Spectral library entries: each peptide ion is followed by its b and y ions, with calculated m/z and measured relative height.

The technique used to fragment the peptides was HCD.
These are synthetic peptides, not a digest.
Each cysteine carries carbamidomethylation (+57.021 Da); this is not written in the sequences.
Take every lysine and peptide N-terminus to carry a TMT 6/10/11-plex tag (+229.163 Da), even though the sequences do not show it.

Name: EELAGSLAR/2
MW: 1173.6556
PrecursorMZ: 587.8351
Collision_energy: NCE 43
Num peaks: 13
175.119 100 y1
246.156 10 y2
359.213 26 b1
446.272 3 y4
488.255 37 b2
503.294 8 y5
574.331 11 y6
601.339 27 b3
672.377 16 b4
687.415 15 y7
729.398 24 b5
816.430 40 b6
929.514 4 b7

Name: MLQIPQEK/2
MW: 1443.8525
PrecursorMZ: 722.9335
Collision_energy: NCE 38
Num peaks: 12
361.211 39 b1
376.276 32 y1
474.295 26 b2
505.318 10 y2
602.353 84 b3
633.377 5 y3
715.437 35 b4
730.430 100 y4
843.514 13 y5
940.549 2 b6
971.572 5 y6
1084.656 8 y7

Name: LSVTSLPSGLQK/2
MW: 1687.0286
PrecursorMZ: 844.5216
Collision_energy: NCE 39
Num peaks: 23
343.254 35 b1
376.276 34 y1
429.766 3 y6(2+)
430.286 46 b2
504.334 23 y2
529.355 25 b3
617.418 8 y3
630.402 27 b4
673.398 4 y11(2+)
674.440 13 y4
717.434 53 b5
761.472 6 y5
830.518 36 b6
858.525 100 y6
927.571 1 b7
971.609 10 y7
1014.603 2 b8
1058.641 12 y8
1159.688 15 y9
1184.709 5 b10
1258.757 3 y10
1312.767 3 b11
1345.789 9 y11

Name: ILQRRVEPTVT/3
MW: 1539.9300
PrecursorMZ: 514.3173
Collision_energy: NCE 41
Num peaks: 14
120.066 96 y1
219.134 19 y2
343.254 74 b1
370.753 15 b4(2+)
417.234 7 y4
448.803 41 b5(2+)
456.338 48 b2
498.337 15 b6(2+)
562.859 100 b7(2+)
584.397 22 b3
611.385 41 b8(2+)
661.909 56 b9(2+)
740.498 11 b4
1124.710 7 b7

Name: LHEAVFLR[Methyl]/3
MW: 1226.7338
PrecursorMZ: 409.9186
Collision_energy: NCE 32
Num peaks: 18
189.135 36 y1
225.147 3 y3(2+)
240.660 95 b2(2+)
274.681 2 y4(2+)
302.219 19 y2
305.182 100 b3(2+)
340.700 46 b4(2+)
343.254 54 b1
390.234 2 b5(2+)
443.251 2 y7(2+)
449.287 40 y3
480.313 41 b2
548.355 24 y4
609.356 6 b3
619.393 23 y5
680.393 5 b4
748.435 8 y6
779.461 1 b5